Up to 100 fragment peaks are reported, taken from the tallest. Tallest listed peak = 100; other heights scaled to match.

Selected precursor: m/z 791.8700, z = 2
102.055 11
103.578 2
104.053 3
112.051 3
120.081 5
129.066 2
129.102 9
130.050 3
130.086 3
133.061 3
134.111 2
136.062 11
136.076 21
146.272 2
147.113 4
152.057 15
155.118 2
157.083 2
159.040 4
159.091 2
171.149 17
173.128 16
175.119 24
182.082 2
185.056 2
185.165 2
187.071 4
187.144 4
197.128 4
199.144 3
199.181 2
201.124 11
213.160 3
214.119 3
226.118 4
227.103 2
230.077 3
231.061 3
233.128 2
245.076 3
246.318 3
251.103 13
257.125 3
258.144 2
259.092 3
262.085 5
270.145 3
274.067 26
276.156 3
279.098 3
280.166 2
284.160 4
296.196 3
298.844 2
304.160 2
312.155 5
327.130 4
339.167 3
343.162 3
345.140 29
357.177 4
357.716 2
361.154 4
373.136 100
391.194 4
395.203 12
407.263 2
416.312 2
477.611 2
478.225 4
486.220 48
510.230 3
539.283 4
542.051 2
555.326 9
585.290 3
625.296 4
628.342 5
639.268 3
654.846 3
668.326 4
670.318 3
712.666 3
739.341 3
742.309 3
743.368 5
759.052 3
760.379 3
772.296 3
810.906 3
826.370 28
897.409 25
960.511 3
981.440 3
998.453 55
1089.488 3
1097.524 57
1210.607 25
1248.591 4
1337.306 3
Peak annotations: 175.119 [y1]; 304.160 [y2]; 391.194 [y3]; 478.225 [y4]; 625.296 [y5]; 739.341 [y6]; 826.370 [y7]; 897.409 [y8]; 998.453 [y9]; 1097.524 [y10]; 1210.607 [y11]; 159.040 [b1]; 274.067 [b2]; 373.136 [b3]; 486.220 [b4]; 585.290 [b5]; 668.326 [b6-18]; 345.140 [a3]; 173.128 [VT-28 internal]; 185.165 [VI-28 internal]; 201.124 [VT internal]; 213.160 [VI internal]; 102.055 [imm(E)]; 120.081 [imm(F)]
Interpretation: [Carbamyl]-DDVIVTASNFSSER 0.99
PTMs: carbamylation on the N-terminus | Monoisotopic mass: 1581.7271 Da | Precursor error: -1.0 ppm | Matched intensity: 61% | Cleavages seen: 13 of 13 | From protein: GTP-binding protein 1 (GTPBP1, O00178) | Organism: Homo sapiens

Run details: The sample is from Homo sapiens. The sample: method: Q Exactive. The peptides come from proteins digested with trypsin. Fragmentation = HCD.